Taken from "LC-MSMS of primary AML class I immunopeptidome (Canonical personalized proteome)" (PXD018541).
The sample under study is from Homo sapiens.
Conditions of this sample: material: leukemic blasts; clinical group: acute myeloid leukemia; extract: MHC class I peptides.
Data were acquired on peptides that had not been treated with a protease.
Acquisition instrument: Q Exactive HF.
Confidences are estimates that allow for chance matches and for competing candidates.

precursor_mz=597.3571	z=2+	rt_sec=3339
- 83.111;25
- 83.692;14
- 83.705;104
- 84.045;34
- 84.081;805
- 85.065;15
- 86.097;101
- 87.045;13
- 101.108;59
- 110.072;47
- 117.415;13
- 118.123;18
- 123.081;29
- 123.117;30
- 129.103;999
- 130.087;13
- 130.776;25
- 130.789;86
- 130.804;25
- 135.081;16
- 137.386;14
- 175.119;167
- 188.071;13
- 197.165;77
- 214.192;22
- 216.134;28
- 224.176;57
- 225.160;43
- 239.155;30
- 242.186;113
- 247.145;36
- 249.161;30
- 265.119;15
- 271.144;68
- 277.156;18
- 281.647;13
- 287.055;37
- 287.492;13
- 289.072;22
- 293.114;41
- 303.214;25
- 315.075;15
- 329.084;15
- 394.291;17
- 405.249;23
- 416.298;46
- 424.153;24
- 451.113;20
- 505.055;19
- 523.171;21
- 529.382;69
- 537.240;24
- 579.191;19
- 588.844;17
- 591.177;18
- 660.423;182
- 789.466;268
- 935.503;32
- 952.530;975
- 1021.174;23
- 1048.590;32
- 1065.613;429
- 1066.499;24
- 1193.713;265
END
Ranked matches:
  KLYEMILKR	confident, 99%
Modified residues: none
Precursor mass error: -0.5 ppm
From protein: ADP-ribosylation factor-like protein 4C (ARL4C, P56559)
Residues: 174-182
Protein's organism: Homo sapiens
Measured neutral mass: 1192.700 Da
Order not fixed by the main ion series: none
Fragment annotation:
| m/z | ion |
|---|---|
| 952.530 | y(7)+ |
| 84.081 | immonium K-NH3 |
| 1065.613 | y(8)+ |
| 789.466 | y(6)+ |
| 1193.713 | p+ |
| 660.423 | y(5)+ |
| 175.119 | y(1)+ |
| 242.186 | b(2)+ |
| 86.097 | immonium L/I |
| 529.382 | y(4)+ |
| 101.108 | a(1)+ |
| 224.176 | b(2)-H2O+ |
| 416.298 | y(3)+ |
| 225.160 | b(2)-NH3+ |
| 293.114 | YE internal |
| 84.045 | immonium E-H2O |
| 1048.590 | y(8)-NH3+ |
| 935.503 | y(7)-NH3+ |
| 249.161 | LY-CO internal |
| 303.214 | y(2)+ |
| 537.240 | LYEM internal |
| 424.153 | YEM internal |
| 405.249 | b(3)+ |
| 214.192 | a(2)+ |
| 277.156 | LY internal |
| 588.844 | p-NH3++ |
| 265.119 | YE-CO internal |